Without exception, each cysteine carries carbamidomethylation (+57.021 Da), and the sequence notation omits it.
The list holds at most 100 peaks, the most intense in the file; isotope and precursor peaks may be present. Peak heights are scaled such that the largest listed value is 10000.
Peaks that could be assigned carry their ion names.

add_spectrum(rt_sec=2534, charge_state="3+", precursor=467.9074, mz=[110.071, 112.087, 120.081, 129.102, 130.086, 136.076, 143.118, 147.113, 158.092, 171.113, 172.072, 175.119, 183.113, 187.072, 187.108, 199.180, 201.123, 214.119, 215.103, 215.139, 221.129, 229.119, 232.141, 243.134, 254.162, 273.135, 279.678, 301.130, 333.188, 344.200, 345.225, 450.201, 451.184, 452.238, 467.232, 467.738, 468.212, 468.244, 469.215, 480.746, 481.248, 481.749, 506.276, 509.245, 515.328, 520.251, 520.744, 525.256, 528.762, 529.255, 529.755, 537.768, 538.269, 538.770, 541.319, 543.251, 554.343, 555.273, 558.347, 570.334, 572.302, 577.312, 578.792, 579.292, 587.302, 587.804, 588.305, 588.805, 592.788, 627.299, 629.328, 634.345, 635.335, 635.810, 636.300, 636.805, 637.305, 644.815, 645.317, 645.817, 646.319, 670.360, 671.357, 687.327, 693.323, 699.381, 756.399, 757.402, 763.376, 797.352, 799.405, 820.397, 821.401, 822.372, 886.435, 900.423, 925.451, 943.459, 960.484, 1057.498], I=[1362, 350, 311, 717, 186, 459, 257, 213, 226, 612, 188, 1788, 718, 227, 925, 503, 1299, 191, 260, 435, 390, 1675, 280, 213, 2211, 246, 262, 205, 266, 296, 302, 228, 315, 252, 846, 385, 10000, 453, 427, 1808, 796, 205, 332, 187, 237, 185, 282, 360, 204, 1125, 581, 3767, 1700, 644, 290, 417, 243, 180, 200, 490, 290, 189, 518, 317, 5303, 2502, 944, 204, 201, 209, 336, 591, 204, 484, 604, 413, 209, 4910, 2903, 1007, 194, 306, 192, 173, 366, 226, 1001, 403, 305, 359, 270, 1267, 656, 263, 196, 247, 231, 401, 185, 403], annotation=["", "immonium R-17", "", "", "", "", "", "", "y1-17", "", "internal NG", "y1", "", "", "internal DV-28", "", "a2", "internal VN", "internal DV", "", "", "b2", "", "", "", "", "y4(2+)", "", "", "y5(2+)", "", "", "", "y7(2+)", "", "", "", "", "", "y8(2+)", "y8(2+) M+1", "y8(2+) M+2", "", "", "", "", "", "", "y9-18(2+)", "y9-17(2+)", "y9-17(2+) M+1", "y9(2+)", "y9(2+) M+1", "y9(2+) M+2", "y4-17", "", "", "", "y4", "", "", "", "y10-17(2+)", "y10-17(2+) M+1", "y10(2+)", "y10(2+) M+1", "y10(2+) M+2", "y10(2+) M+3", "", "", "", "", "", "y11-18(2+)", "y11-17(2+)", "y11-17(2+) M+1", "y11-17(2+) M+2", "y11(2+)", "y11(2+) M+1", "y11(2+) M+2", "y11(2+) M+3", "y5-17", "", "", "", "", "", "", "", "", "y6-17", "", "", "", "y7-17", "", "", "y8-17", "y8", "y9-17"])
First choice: IDVNGSEENLRR - 0.99
PTMs: none
Theoretical neutral mass: 1400.7008 Da
Intensity explained: 55%
Bond coverage: 8 of 11
Protein: GTPase Obg (obgE, A0A857DEL4)
Location: 283-294
Species: Dehalobacter restrictus
Observed mass: 1400.700 Da
Order not shown by the fragments: S6-E7, N9-R11
Another precursor seems to contribute: IGEGAAM[+15.9949]IR, 2+, precursor 467.25. Ions: b2 171.113; y4 506.276; y5 577.312; y7 763.376; y8 820.397

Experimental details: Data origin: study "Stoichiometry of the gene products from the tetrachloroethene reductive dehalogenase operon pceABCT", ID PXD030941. This one is from Dehalobacter restrictus. Peptides were produced with trypsin as the protease. Spectra were recorded on Orbitrap Exploris 480 using HCD fragmentation.